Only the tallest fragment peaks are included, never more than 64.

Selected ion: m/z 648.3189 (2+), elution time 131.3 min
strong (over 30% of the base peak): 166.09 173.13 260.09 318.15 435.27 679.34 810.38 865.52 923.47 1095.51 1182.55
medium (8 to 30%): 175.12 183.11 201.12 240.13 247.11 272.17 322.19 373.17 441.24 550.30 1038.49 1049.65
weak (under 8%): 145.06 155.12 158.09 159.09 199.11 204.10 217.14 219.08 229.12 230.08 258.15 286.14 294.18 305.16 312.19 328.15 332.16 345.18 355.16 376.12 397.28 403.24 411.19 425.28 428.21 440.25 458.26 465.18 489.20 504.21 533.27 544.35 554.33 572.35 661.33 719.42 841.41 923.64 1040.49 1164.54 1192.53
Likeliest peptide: LSGDLMEDLFR [very high]
Modified residues: none; Share of listed intensity explained: 73%; Backbone bonds with an ion: 10 of 10; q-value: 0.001; Observed mass: 1294.623 Da
Annotation:
| m/z | ion |
|---|---|
| 145.06 | internal-SG |
| 158.09 | y1-NH3 |
| 173.13 | a2 |
| 175.12 | y1 |
| 183.11 | b2-H2O |
| 201.12 | b2 |
| 229.12 | internal-DL |
| 240.13 | b3-H2O |
| 258.15 | b3 |
| 260.09 | internal-SGD |
| 286.14 | internal-GDL |
| 305.16 | y2-NH3 |
| 322.19 | y2 |
| 345.18 | a4 |
| 355.16 | b4-H2O |
| 373.17 | b4 |
| 376.12 | internal-MED |
| 435.27 | y3 |
| 489.20 | internal-DLME |
| 533.27 | y4-NH3 |
| 550.30 | y4 |
| 661.33 | y5-H2O |
| 679.34 | y5 |
| 810.38 | y6 |
| 923.47 | y7 |
| 1038.49 | y8 |
| 1095.51 | y9 |
| 1164.54 | y10-H2O |
| 1182.55 | y10 |

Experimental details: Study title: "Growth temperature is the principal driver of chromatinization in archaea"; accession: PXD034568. Anaerobic 10-day cultures pelleted; PreOmics iST kit lysis, sonication, Trypsin/LysC digestion; 100 µg loaded. Label-free DDA on Q Exactive with nano- or micro-flow C18 LC, positive mode, HCD top-12/top-10. Experimental condition: organism: Methanomassiliicoccus luminyensis; strain: DSM 25720; material: cells; extract: whole cell extract; time: 10 days growth. Cleavage enzyme: trypsin. Run on Q Exactive, fragmented with HCD.